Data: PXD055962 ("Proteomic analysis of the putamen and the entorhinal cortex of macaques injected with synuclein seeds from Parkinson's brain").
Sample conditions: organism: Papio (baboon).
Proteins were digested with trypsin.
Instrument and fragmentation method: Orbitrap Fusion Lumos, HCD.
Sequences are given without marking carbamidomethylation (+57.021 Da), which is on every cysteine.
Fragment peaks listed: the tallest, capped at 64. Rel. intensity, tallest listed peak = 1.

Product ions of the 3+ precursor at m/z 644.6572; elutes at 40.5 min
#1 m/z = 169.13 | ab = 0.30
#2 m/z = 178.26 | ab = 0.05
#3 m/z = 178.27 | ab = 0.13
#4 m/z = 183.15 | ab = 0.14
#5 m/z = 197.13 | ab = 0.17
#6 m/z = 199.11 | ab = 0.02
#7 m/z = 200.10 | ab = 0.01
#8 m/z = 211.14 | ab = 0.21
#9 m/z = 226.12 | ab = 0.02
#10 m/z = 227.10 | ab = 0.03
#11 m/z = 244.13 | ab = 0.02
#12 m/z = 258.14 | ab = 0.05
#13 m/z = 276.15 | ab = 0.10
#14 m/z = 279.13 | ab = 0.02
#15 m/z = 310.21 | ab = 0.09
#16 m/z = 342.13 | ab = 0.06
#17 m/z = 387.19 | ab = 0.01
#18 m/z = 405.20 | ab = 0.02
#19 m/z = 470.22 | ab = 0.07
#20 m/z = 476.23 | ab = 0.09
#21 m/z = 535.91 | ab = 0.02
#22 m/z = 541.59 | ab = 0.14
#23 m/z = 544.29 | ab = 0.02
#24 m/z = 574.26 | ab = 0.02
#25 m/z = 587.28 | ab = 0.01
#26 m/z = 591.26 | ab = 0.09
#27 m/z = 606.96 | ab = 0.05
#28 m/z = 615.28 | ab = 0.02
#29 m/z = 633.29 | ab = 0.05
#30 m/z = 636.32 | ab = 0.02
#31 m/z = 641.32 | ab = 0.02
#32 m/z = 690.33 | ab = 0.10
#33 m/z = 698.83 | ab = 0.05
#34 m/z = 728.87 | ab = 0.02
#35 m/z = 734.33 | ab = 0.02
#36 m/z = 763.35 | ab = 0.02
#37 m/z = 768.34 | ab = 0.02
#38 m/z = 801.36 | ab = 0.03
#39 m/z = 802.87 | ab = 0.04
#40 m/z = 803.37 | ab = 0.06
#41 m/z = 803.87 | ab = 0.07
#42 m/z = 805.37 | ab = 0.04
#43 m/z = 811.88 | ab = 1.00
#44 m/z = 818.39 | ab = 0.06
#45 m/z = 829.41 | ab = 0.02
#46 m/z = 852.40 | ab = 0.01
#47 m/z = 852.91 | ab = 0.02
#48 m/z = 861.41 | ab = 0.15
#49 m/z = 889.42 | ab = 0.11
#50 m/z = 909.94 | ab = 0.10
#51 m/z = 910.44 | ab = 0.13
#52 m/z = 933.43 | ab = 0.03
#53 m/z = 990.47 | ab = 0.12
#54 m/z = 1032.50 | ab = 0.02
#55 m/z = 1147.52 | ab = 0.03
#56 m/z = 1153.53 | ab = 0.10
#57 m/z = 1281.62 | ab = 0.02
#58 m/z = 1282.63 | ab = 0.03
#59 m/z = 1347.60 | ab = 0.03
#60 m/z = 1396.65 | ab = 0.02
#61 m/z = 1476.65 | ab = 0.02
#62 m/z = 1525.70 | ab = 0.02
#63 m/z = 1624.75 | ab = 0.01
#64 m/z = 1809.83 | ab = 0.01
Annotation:
y2+ +EK 276.15
y3+ +E 405.20
y4+ +A 476.23
y5+ +D 591.26
y6+ +V 690.33
y7+ +Q 818.39
y8+ +A 889.42
y9+ +T 990.47
y10+ +Y 1153.53
y11+ +K 1281.62
y11++ 641.32
y12+ +D 1396.65
y12++ 698.83
y13+ +E 1525.70
y13++ 763.35
y14++ +P 811.88
y14+++ 541.59
y15++ +V 861.41
y16++ +P 909.94
y16+++ 606.96
b2+ +IP 211.14
b3+ +V 310.21
b13++ 728.87
y2-H2O+ 258.14
y3-H2O+ 387.19
y7-NH3+ 801.36
y14-H2O++ 802.87
y15-H2O++ 852.40
a2+ 183.15
internal-PV-CO 169.13
internal-PV 197.13
internal-PE-CO 199.11
internal-AQ 200.10
internal-PE 227.10
internal-DK 244.13
internal-PED 342.13
internal-PEDK 470.22
internal-PEDKY 633.29
internal-PEDKYT 734.33
y14-H2O++ 13C 803.37
y14-H2O++ 13C2 803.87
y16++ 13C 910.44
y11+ 13C 1282.63
Top candidate: IPVPEDKYTAQVDAEEK
Est. probability: 99%
Also possible: none found
Modifications: none | Formula: C85H134N20O31 | Error: -1.4 ppm | Matched intensity: 87% | Cleavages seen: 15 of 16 | Observed mass: 1930.950 Da